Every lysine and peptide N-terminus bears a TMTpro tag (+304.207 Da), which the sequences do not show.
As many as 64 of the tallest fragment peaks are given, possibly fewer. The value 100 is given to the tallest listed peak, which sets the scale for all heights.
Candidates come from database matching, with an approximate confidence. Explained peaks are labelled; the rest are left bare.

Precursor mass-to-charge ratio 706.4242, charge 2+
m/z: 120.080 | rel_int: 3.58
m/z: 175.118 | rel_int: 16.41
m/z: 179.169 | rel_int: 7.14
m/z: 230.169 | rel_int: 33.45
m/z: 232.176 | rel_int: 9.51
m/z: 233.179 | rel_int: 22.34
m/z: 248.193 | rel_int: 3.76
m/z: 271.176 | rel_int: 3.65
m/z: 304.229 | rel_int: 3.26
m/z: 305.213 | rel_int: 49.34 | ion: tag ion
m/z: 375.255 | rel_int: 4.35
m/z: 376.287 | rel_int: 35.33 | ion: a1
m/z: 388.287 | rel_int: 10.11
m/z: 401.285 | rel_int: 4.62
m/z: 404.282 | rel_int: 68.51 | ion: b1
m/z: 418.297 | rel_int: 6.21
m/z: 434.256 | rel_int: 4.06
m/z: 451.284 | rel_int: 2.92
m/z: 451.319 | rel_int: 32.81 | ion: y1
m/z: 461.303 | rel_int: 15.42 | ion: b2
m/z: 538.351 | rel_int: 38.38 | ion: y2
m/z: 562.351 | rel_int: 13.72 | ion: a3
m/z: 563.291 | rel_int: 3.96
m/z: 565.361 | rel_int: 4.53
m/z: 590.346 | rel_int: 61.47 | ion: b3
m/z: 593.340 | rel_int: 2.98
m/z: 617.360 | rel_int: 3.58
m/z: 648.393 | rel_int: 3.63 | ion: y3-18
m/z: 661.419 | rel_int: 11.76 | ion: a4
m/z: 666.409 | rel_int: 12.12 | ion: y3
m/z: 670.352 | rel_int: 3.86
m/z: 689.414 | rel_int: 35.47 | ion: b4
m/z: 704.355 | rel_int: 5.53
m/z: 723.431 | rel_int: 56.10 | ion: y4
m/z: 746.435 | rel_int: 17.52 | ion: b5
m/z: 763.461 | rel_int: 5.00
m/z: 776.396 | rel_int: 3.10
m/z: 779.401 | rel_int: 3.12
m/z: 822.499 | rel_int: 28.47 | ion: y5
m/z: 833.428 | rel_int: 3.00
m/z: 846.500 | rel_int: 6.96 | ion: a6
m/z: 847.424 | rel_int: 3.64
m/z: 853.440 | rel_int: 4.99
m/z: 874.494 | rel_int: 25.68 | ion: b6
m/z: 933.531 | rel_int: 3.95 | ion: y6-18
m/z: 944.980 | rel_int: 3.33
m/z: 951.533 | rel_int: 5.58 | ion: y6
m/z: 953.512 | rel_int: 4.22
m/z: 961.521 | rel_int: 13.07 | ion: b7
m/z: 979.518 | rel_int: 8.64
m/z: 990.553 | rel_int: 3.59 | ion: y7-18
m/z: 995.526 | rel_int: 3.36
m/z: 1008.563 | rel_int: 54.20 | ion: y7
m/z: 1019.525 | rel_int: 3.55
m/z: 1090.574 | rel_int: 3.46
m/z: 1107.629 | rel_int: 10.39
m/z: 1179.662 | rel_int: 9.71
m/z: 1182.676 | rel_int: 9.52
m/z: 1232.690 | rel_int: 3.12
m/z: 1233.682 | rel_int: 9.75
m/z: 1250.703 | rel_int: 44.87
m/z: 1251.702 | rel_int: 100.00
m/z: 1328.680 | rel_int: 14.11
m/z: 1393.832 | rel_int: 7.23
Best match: VGEVGQSK
Probability: 99%
Could also be: none close
Elemental formula: C49[13C]14H108N12[15N]4O19; Theoretical neutral mass: 1410.8328 Da; Residues the ladder does not order: none

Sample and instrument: The biological source of the sample is Mus musculus. The protease used was trypsin. Instrument for these spectra: Orbitrap Fusion Lumos.